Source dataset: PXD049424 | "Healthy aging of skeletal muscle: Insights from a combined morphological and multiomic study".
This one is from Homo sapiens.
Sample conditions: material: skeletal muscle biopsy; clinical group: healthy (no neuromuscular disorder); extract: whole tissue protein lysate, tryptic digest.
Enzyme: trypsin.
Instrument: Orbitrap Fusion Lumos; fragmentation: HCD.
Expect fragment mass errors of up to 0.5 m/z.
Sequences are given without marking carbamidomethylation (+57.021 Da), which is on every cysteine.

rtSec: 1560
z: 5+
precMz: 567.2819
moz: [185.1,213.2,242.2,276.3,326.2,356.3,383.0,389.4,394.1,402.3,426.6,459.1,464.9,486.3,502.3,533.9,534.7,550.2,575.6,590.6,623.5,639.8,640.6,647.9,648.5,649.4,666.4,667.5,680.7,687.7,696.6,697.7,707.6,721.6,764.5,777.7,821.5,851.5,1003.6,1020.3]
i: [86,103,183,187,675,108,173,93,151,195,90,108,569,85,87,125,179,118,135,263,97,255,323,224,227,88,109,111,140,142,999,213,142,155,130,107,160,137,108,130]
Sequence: FKLNYKPEEEYPDLSKHNNHMAK
Conf.: 99%
Also possible: none
Modifications: none | Elemental formula: C127H190N34O38S | Matched intensity: 45% | Backbone bonds with an ion: 11 of 22 | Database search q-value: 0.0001
Fragment annotation: {"276.3": "b2", "389.4": "b3", "464.9": "y12^3+", "486.3": "y4", "533.9": "y9^2+", "575.6": "b9^2+", "590.6": "y10^2+", "647.9": "y11^2+", "666.4": "b5", "680.7": "y17^3+", "696.6": "y12^2+", "721.6": "b11^2+", "851.5": "y7", "1003.6": "b8-NH3", "1020.3": "y17^2+"}